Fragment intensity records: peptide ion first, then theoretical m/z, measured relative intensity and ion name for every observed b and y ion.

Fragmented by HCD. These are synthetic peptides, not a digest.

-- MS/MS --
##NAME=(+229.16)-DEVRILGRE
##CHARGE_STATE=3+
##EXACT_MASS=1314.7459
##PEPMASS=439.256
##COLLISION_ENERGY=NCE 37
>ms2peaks
148.060   70 <y1>
345.197   440 <b1>
361.183   260 <y3>
365.208   280 <b4 2+>
372.230   30 <y6 2+>
421.764   920 <y7 2+>
474.240   1000 <b2>
478.292   110 <b6 2+>
486.285   200 <y8 2+>
506.803   180 <b7 2+>
573.308   170 <b3>
587.351   320 <y5>

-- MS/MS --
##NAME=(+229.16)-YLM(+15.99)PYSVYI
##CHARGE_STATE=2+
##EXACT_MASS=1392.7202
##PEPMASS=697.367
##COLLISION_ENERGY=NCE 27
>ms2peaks
132.102   70 <y1>
295.165   1000 <y2>
653.353   970 <b3>
913.469   170 <b5>
1000.501   250 <b6>
1001.501   140 <y8>
1099.570   810 <b7>
1262.633   110 <b8>

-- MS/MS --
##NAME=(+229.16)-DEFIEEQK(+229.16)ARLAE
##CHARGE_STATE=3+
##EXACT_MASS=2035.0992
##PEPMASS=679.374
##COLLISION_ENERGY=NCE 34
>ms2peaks
148.060   300 <y1>
219.098   290 <y2>
332.182   60 <y3>
345.197   910 <b1>
458.793   150 <y6 2+>
474.240   870 <b2>
488.283   140 <y4>
522.822   890 <y7 2+>
559.320   250 <y5>
587.343   810 <y8 2+>
621.308   1000 <b3>
651.864   200 <y9 2+>
708.406   150 <y10 2+>
734.392   500 <b4>
739.401   310 <b8 2+>
774.919   240 <b9 2+>
781.941   290 <y11 2+>
846.462   380 <y12 2+>
852.970   50 <b10 2+>
863.435   450 <b5>
916.578   60 <y6>
992.477   170 <b6>
1044.636   40 <y7>
1120.536   50 <b7>
1173.679   60 <y8>
1302.721   80 <y9>
1415.806   30 <y10>

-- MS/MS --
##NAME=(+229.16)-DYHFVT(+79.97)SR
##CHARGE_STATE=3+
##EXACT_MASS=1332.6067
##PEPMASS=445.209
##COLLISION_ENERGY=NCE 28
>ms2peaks
175.119   100 <y1>
262.151   290 <y2>
323.163   1000 <b3 2+>
345.197   1000 <b1>
396.698   340 <b4 2+>
413.684   30 <y6 2+>
443.165   30 <y3>
446.232   580 <b5 2+>
495.216   50 <y7 2+>
508.260   750 <b2>
542.233   40 <y4>
645.319   450 <b3>
689.302   80 <y5>
792.388   20 <b4>

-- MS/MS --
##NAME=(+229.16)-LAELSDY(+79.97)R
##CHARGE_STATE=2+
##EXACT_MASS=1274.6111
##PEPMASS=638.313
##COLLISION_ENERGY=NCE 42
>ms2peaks
175.119   210 <y1>
343.254   230 <b1>
414.291   150 <b2>
418.149   1000 <y2>
533.176   20 <y3>
543.334   260 <b3>
620.208   30 <y4>
656.418   70 <b4>
733.292   50 <y5>
743.450   40 <b5>
858.477   160 <b6>
862.334   10 <y6>
933.371   50 <y7>

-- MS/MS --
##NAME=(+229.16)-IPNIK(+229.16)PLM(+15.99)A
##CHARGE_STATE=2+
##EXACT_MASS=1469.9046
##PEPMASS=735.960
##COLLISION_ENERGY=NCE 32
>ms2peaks
237.090   30 <y2>
343.254   1000 <b1>
447.227   80 <y4>
512.850   220 <b5 2+>
554.350   30 <b3>
561.376   10 <b6 2+>
564.836   90 <y8 2+>
617.918   110 <b7 2+>
667.434   40 <b4>
691.436   60 <b8 2+>
804.485   40 <y5>
1024.692   40 <b5>
1128.665   300 <y8>

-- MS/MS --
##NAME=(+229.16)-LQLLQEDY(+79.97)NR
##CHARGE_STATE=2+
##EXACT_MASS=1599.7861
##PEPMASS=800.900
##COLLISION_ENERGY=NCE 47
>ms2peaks
175.119   540 <y1>
289.162   90 <y2>
343.254   660 <b1>
471.313   1000 <b2>
532.192   320 <y3>
584.397   490 <b3>
647.219   100 <y4>
697.481   190 <b4>
825.540   50 <b5>
954.582   20 <b6>
1017.404   30 <y7>
1069.609   30 <b7>

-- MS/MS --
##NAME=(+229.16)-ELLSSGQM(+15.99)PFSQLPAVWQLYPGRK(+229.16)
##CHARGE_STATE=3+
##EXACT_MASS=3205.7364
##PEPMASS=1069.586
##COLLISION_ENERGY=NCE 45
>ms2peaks
343.729   30 <y4 2+>
359.213   950 <b1>
376.276   390 <y1>
425.261   10 <y5 2+>
472.297   970 <b2>
481.803   20 <y6 2+>
532.377   30 <y2>
585.381   960 <b3>
589.398   30 <y3>
638.872   30 <y8 2+>
672.413   580 <b4>
686.451   360 <y4>
759.445   370 <b5>
772.451   90 <y11 2+>
816.466   440 <b6>
849.514   180 <y5>
944.525   1000 <b7>
962.598   160 <y6>
1090.657   120 <y7>
1091.560   190 <b8>
1276.736   230 <y8>
1375.805   70 <y9>
1446.842   60 <y10>
1543.895   390 <y11>
1656.979   40 <y12>